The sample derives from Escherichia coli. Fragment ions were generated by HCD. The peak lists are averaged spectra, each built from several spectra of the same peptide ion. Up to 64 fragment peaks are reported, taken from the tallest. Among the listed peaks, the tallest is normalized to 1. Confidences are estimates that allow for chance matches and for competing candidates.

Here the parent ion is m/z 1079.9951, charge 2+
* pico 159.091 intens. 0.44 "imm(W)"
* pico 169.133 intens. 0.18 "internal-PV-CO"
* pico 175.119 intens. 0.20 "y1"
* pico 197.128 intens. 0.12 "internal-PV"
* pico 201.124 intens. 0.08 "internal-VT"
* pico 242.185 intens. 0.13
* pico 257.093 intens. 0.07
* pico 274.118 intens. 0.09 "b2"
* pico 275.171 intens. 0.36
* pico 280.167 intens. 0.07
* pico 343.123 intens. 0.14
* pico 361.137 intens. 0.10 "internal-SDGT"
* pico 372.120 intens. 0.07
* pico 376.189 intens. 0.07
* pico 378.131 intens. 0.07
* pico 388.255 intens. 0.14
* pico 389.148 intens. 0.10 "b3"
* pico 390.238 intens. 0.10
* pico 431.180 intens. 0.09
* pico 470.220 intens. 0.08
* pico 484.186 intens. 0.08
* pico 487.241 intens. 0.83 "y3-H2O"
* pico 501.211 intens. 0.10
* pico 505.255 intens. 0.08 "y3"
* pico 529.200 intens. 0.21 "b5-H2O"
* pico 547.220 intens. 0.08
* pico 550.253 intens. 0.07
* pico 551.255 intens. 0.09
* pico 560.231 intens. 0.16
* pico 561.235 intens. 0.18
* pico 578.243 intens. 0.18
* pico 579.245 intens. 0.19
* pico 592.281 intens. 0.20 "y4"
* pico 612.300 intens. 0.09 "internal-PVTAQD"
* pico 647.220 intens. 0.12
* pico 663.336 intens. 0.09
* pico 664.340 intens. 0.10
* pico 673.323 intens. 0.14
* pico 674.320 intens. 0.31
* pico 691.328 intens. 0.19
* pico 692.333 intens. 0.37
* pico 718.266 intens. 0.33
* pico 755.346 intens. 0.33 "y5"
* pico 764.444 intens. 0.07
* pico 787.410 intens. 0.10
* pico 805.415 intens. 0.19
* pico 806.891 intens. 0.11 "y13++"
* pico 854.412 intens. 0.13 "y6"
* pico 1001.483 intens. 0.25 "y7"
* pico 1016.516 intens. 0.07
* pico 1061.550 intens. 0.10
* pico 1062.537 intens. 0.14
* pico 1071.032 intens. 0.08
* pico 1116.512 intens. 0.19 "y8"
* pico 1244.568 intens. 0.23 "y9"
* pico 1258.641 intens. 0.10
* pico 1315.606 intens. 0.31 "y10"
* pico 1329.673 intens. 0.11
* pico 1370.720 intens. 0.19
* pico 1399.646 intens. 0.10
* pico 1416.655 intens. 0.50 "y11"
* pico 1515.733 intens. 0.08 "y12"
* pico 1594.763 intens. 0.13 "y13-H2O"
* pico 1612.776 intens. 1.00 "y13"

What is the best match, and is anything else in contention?
  WSDGTPVTAQDFVYSW(ox)QR (0.99)

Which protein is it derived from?
Periplasmic oligopeptide-binding protein OppA (oppA, P23843), residues 108 to 125.

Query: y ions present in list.
y1, y3, y4, y5, y6, y7, y8, y9, y10, y11, y12 and y13.